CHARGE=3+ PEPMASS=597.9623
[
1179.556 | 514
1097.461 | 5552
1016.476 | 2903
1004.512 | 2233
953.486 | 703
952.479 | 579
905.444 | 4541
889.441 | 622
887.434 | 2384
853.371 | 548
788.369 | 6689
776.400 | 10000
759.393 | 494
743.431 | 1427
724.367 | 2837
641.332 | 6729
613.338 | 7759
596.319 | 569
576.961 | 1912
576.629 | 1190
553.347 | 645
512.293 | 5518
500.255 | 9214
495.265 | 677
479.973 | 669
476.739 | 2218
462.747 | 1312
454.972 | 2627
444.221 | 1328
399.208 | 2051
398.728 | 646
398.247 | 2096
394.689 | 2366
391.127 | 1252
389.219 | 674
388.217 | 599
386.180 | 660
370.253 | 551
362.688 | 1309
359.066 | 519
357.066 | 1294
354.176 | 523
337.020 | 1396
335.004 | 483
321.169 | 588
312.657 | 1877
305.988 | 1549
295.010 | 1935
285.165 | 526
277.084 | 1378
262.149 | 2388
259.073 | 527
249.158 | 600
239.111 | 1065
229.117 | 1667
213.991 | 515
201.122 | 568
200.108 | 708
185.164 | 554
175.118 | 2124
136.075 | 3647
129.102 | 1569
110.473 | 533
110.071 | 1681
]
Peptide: RAGLNEM[Oxidation]VEYITHSR
Assignment confidence: near certain
Modified residues: oxidation on M7
Molecular formula: C75H122N24O25S
Protein match: Serine/threonine-protein phosphatase 2A 56 kDa regulatory subunit delta isoform (PPP2R5D, Q14738)
Species: Homo sapiens
Observed mass: 1790.865 Da
Order taken from the database: R1-G3
Marked peaks: 175.12 (y1); 262.15 (y2); 399.21 (y3); 200.11 (y3²⁺); 500.26 (y4); 613.34 (y5); 776.40 (y6); 905.44 (y7); 1004.51 (y8); 285.17 (b3); 398.25 (b4); 512.29 (b5); 641.33 (b6); 321.17 (b6²⁺); 788.37 (b7); 394.69 (b7²⁺); 887.43 (b8); 444.22 (b8²⁺); 1016.48 (b9); 495.27 (b5-NH3); 312.66 (b6-NH3²⁺); 724.37 (b7-CH4SO); 952.48 (b9-CH4SO); 370.25 (a4); 576.63 (prec-CH4SO³⁺); 201.12 (int. VE-CO); 229.12 (int. VE); 239.11 (int. TH); 259.07 (int. EM[Oxidation]-H2O); 277.08 (int. EM[Oxidation]); 391.13 (int. NEM[Oxidation]); 110.07 (imm H); 136.08 (imm Y); 576.96 (prec-CH4SO³⁺ isotope)

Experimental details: The biological source of the sample is Homo sapiens. The digest was prepared with trypsin. Tandem mass spectra were obtained by HCD.